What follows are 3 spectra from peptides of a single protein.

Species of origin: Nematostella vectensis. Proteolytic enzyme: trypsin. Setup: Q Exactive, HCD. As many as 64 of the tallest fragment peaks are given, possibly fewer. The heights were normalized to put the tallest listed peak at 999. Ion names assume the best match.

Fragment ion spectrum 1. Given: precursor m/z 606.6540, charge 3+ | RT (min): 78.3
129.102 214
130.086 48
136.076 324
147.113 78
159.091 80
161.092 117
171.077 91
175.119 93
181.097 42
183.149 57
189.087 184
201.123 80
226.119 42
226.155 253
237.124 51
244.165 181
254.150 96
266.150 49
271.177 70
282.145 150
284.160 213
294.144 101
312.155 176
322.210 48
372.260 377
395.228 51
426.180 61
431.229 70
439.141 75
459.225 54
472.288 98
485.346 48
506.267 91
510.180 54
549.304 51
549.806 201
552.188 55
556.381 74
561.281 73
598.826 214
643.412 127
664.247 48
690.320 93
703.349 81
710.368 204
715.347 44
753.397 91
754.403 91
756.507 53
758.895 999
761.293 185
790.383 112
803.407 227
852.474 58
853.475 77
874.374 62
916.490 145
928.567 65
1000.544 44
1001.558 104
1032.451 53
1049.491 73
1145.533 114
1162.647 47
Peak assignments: 147.113 y1 +K; 372.260 y3 +PK; 485.346 y4 +L; 556.381 y5 +A; 643.412 y6 +S; 322.210 y6^2; 1162.647 y11; 710.368 y13^2 +PC[+57.0215]; 758.895 y14^2 +P; 506.267 y14^3; 189.087 b2 +TS; 129.102 y1-H2O; 130.086 y1-NH3; 171.077 b2-H2O; 284.160 b3-H2O; 161.092 a2; 395.228 SLPP internal; 426.180 PPC[+57.0215]A internal; 136.076 immonium Y
Best match: TSLPPC[+57.0215]AYGDLSALPKK, probability 98%

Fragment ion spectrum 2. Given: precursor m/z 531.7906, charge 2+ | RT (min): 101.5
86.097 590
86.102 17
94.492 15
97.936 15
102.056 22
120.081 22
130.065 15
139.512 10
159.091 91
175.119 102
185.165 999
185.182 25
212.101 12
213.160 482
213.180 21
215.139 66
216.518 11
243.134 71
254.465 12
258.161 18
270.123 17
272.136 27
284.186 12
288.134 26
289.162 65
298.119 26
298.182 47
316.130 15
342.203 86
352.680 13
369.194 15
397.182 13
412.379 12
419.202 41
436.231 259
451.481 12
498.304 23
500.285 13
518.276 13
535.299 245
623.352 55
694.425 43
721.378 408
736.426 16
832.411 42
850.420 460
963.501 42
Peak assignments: 175.119 y1 +R; 289.162 y2 +N; 436.231 y3 +F; 535.299 y4 +V; 721.378 y5 +W; 850.420 y6 +E; 963.501 y7 +L; 213.160 b2 +VL; 342.203 b3 +E; 272.136 y2-NH3; 419.202 y3-NH3; 518.276 y4-NH3; 352.680 y5-NH3^2; 832.411 y6-H2O; 185.165 a2; 215.139 LE-CO internal; 243.134 LE internal; 288.134 EW-CO internal; 298.119 EW-H2O internal; 316.130 EW internal; 86.097 immonium L/I; 102.056 immonium E; 120.081 immonium F; 159.091 immonium W
Best match: VLEWVFNR, probability 99%

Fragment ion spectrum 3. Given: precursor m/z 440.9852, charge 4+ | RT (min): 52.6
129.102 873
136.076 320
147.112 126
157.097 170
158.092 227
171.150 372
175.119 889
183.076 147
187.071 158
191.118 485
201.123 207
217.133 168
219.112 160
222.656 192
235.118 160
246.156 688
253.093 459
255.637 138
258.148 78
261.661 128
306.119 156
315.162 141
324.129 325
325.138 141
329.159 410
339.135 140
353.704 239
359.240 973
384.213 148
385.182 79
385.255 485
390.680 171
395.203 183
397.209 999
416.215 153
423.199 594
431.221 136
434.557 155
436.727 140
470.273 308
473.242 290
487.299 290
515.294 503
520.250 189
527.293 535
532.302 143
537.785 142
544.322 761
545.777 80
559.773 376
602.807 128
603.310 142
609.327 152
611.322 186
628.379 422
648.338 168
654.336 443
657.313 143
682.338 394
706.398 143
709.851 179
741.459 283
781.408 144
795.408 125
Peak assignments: 175.119 y1 +R; 246.156 y2 +A; 359.240 y3 +L; 487.299 y4 +Q; 544.322 y5 +G; 253.093 b2 +HD; 324.129 b3 +A; 423.199 b4 +V; 520.250 b5 +P; 657.313 b6 +H; 329.159 b6^2; 559.773 b10^2; 158.092 y1-NH3; 470.273 y4-NH3; 527.293 y5-NH3; 306.119 b3-H2O; 395.203 a4; 436.727 precursor-NH3^4; 129.102 VG-CO internal; 157.097 VG internal; 187.071 DA internal; 235.118 PH internal
Best match: HDAVPHFKGEVGQLAR, probability 99%

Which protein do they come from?
phosphoenolpyruvate carboxykinase (GTP) (NEMVEDRAFT_v1g166171, A7S417).

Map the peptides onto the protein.
TSLPPCAYGDLSALPKK (6-22), HDAVPHFKGEVGQLAR (96-111), VLEWVFNR (536-543).

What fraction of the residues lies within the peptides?
41 of 627 residues, which is 7%.